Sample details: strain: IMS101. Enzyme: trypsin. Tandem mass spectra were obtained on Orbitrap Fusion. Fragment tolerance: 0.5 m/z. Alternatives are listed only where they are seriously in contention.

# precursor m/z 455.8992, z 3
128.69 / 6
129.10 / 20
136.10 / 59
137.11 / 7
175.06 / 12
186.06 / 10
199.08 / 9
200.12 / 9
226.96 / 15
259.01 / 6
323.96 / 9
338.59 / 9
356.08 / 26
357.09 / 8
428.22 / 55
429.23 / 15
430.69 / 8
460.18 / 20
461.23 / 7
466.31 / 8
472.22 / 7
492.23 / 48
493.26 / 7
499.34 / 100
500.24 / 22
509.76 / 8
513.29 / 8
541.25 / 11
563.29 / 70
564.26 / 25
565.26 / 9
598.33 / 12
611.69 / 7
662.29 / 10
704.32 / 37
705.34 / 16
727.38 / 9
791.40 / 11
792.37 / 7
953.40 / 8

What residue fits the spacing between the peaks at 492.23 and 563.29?
Delta = 71.06; match: alanine (A) (residue mass 71.04).

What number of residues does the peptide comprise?
A total of 12 residues.

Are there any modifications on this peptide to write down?
Yes. To report: oxidation on M10.

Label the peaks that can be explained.
m/z 175.06: y1 +R
m/z 492.23: y4 +GM[Oxidation]I
m/z 563.29: y5 +A
m/z 662.29: y6 +V
m/z 791.40: y7 +E
m/z 704.32: b6
m/z 466.31: b9++ +VAG
m/z 428.22: b4-H2O
m/z 136.10: imm Y
m/z 493.26: y4 isotope
m/z 564.26: y5 isotope
m/z 705.34: b6 isotope

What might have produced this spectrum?
YGKPEEVAGM[Oxidation]IR - 0.99

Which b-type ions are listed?
b6 and b9.

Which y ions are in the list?
y1, y4, y5, y6 and y7.

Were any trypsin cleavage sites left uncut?
Zero missed sites.

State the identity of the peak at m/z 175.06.
m/z 175.06: y1, the last residue (R), charge 1+.